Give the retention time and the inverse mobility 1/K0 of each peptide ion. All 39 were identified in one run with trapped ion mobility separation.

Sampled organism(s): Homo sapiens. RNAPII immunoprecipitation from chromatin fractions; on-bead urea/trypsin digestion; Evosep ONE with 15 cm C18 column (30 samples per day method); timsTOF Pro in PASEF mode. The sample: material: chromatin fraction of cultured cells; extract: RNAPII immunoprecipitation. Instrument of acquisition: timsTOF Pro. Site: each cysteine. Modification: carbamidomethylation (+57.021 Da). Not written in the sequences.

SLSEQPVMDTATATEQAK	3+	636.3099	19.5	0.894
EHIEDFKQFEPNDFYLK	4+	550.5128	29.5	0.859
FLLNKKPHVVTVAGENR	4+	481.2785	15.3	0.814
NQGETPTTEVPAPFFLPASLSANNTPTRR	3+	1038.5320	36.4	1.019
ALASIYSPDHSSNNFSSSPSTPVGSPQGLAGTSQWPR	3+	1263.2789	30.0	1.112
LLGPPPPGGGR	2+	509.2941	16.1	0.810
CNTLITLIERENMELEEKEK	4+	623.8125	34.7	0.855
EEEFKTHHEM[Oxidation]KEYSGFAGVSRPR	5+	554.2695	12.3	0.850
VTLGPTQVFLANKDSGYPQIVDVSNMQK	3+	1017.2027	34.8	1.095
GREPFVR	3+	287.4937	9.9	0.649
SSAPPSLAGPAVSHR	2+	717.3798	13.9	0.947
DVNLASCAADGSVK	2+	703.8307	18.1	0.946
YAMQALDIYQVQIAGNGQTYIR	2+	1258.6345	37.4	1.269
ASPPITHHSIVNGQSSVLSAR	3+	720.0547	16.5	0.900
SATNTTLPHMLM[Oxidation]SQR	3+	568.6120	19.2	0.803
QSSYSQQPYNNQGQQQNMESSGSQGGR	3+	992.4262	12.2	0.945
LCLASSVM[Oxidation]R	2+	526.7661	17.1	0.845
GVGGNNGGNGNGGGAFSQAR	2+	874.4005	11.2	1.012
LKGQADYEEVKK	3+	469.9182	7.9	0.735
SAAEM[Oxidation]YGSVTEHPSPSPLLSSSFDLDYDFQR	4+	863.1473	36.1	1.097
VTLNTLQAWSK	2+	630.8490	27.9	0.925
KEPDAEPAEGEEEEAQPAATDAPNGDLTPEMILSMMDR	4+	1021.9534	42.0	1.037
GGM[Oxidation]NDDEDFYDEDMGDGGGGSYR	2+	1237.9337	21.8	1.201
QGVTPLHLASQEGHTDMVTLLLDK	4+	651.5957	33.8	0.898
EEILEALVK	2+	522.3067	22.8	0.848
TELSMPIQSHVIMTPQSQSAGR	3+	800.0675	26.4	0.929
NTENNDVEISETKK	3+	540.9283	8.9	0.805
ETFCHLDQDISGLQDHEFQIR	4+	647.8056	30.0	0.905
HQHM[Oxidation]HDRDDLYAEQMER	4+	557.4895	10.1	0.804
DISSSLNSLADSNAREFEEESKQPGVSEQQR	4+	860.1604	30.0	0.966
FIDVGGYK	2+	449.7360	20.6	0.761
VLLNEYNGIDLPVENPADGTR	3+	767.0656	34.1	0.923
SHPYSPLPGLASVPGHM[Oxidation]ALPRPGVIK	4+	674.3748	26.0	0.972
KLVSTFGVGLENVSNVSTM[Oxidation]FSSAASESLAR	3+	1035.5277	36.5	1.063
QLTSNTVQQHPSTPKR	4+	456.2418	8.2	0.754
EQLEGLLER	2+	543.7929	25.1	0.857
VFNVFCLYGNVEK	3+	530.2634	38.6	0.825
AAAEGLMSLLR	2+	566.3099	35.8	0.857
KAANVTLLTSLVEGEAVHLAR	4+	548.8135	37.4	0.868